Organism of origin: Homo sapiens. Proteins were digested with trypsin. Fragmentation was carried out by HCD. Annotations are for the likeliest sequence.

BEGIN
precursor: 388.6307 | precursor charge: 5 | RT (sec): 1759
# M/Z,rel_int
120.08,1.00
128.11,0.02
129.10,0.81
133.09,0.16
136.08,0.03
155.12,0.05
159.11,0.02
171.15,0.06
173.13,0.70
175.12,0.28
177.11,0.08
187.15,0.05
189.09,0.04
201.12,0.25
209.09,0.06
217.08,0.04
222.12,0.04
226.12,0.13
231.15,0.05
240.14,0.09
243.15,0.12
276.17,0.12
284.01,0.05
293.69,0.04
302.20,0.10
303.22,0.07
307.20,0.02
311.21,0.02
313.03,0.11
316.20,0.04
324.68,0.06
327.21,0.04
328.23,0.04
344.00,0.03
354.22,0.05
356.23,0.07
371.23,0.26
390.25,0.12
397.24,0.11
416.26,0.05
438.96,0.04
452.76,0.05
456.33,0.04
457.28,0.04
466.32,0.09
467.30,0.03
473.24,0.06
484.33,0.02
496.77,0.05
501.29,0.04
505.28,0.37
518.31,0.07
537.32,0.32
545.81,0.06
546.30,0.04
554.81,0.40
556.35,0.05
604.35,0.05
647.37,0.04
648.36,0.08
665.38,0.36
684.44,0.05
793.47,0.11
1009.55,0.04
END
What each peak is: 175.12 -> y1 | 303.22 -> y2 | 390.25 -> y3 | 537.32 -> y4 | 665.38 -> y5 | 793.47 -> y6 | 397.24 -> y6(2+) | 1009.55 -> y8 | 505.28 -> y8(2+) | 554.81 -> y9(2+) | 604.35 -> y10(2+) | 276.17 -> b2 | 518.31 -> b4 | 316.20 -> b5(2+) | 416.26 -> b7(2+) | 647.37 -> y5-H2O | 648.36 -> y5-NH3 | 324.68 -> y5-NH3(2+) | 452.76 -> y7-H2O(2+) | 496.77 -> y8-NH3(2+) | 545.81 -> y9-H2O(2+) | 501.29 -> b4-NH3 | 307.20 -> b5-H2O(2+) | 457.28 -> b8-NH3(2+) | 173.13 -> int. TV-CO | 189.09 -> int. SE-CO | 201.12 -> int. TV | 217.08 -> int. SE | 243.15 -> int. KN | 356.23 -> int. NKI | 473.24 -> int. SEKQ | 484.33 -> int. KNKI | 120.08 -> imm F
Best hit: FKNKITVVSEKQFSKR (99%)
Modified residues: none
Calculated mass: 1938.1051 Da
Share of listed intensity explained: 66%
Protein: Ribosomal protein eL22-like (RPL22L1, Q6P5R6)
Position in protein: 60-75
Precursor neutral mass: 1938.117 Da
Order taken from the database: F1-K2, N3-K4, S9-E10